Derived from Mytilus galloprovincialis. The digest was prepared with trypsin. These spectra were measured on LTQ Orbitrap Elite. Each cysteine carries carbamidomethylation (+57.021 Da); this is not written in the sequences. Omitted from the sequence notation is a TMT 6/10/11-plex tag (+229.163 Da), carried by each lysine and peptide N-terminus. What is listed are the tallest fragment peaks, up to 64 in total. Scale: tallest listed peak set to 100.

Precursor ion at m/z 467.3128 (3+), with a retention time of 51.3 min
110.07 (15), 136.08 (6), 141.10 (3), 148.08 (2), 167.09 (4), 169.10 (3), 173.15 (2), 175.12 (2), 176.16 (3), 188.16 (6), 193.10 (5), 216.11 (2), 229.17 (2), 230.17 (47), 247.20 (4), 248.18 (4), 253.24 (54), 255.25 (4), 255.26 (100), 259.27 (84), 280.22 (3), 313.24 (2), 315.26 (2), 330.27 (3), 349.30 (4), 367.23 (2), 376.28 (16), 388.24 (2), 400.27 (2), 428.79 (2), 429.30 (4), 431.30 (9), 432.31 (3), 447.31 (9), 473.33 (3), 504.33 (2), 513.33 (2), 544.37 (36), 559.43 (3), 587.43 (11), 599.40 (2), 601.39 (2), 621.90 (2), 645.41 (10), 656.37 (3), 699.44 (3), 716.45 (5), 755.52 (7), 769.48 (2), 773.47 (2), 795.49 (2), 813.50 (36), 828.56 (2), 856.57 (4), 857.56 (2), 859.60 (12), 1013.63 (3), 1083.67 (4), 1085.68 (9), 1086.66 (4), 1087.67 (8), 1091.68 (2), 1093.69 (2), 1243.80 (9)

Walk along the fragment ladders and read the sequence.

The neutral mass is 1398.917 Da for the 3+ precursor at m/z 467.3128.

y series, read from the C-terminus, beginning at water plus a proton (19.018):
y1 376.28: +357.26 = K(+229.16)
y2 447.31: +71.03 = A
y3 544.37: +97.06 = P
y4 645.41: +101.04 = T
y5 716.45: +71.04 = A
y6 813.50: +97.05 = P
Final y -> MH+: 586.42 = K(+229.16) with the terminal +229.16

b ions in order from the N-terminus, measured from a proton (1.007):
b1 587.43: +586.42 = K(+229.16) with the terminal +229.16
b3 755.52: +168.09 = a mass that would fit A + P

Spectrum assigned to KPATPAK (calc. 1398.917 Da).

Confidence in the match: almost certain, 99%
Identified fragments:
| m/z | ion |
|---|---|
| 230.17 | intact tag |
| 544.37 | y3 |
| 813.50 | y6 |
| 376.28 | y1 |
| 587.43 | b1 |
| 645.41 | y4 |
| 447.31 | y2 |
| 755.52 | b3 |
| 716.45 | y5 |
| 429.30 | y2-H2O |
| 559.43 | a1 |
| 795.49 | y6-H2O |
| 428.79 | b4++ |